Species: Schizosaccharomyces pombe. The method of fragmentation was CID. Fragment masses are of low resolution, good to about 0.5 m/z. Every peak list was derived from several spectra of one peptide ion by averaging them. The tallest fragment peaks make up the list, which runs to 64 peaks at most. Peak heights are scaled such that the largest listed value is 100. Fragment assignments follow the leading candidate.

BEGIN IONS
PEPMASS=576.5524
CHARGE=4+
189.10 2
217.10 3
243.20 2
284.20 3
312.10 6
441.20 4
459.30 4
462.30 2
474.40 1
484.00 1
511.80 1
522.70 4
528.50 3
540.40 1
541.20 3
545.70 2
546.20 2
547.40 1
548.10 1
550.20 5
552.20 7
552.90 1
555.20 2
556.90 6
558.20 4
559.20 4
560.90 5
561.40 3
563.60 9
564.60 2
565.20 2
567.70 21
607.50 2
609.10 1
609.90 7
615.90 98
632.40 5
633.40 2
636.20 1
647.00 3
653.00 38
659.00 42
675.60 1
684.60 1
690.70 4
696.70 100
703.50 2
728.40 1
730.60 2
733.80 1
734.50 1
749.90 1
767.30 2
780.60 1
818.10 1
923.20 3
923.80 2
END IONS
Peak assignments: 217.10: b2; 312.10: b3-H2O; 441.20: b4-H2O; 459.30: b4; 567.70: b10++; 615.90: b11++ or y18+++; 632.40: y6; 633.40: y6 13C; 653.00: b19+++ or y19-H2O+++; 659.00: y19+++; 696.70: y20+++; 703.50: y7; 923.20: y18++
Proposed peptide: DTLEPNTPHKPLAADAGLDSLK (secure)
Share of listed intensity explained: 74%
Backbone bonds with an ion: 6 of 21